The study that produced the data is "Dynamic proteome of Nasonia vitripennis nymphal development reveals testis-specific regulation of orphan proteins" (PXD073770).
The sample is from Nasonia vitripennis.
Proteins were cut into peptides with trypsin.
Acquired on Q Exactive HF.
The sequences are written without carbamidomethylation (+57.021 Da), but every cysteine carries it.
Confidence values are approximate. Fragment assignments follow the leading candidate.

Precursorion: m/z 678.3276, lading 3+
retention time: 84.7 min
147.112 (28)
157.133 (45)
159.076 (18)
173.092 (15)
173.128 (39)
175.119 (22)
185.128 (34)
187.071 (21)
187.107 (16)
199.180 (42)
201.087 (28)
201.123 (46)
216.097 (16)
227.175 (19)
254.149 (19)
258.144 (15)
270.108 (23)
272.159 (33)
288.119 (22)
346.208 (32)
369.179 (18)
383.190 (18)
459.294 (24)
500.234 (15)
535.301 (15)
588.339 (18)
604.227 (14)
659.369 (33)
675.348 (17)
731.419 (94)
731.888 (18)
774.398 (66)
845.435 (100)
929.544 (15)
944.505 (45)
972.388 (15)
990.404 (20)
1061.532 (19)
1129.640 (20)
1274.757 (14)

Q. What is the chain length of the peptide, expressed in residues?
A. Residues: 19.

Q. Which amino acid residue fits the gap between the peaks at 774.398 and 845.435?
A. Delta = 71.037; match: alanine (A) (residue mass 71.037).

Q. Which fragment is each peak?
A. 147.112: y1 +K | 346.208: y3 +AQ | 459.294: y4 +I | 588.339: y5 +E | 659.369: y6 +A | 774.398: y7 +D | 845.435: y8 +A | 944.505: y9 +V | 187.071: b2 +AD | 288.119: b3 +T | 990.404: b9 | 258.144: y2-NH3 | 270.108: b3-H2O | 369.179: b4-H2O | 972.388: b9-H2O | 159.076: a2 | 157.133: int(IA-CO) | 173.092: int(AE-CO) | 173.128: int(TV-CO) | 185.128: int(IA) | 201.087: int(AE) | 201.123: int(TV)

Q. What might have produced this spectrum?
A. ADTVMDIEDVVADAEIAQK (confidence 99%)

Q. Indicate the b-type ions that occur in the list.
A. b2, b3 and b9.

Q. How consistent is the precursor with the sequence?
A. Error -3.0 ppm vs. calculated m/z 678.3296.